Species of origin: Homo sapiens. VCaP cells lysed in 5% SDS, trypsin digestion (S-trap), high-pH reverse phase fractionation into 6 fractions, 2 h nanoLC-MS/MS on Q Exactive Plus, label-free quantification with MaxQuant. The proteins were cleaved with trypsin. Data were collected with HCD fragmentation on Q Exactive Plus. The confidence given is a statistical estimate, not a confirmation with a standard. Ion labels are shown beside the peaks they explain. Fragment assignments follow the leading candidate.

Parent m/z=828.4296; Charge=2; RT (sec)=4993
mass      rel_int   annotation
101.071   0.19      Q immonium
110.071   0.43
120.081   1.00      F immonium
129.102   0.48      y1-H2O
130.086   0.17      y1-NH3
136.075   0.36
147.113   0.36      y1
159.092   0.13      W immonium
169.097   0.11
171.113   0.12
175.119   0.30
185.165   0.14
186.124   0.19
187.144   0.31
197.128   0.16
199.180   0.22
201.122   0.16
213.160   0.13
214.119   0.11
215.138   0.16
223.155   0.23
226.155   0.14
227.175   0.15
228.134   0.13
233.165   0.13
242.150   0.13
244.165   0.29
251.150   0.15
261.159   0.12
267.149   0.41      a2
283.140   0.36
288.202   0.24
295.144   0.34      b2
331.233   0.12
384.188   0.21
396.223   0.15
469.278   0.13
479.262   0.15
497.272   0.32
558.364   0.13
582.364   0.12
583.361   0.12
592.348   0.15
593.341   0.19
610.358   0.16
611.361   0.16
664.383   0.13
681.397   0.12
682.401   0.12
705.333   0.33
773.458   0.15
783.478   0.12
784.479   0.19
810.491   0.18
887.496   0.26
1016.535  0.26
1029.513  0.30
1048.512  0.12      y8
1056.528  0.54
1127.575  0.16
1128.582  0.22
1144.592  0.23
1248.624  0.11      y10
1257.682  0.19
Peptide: FFLSINW(+31.99)QDVVQK
Probability: 25%
Lower-ranked matches: KGGPKEM(+15.99)ANLRPEGR (5%)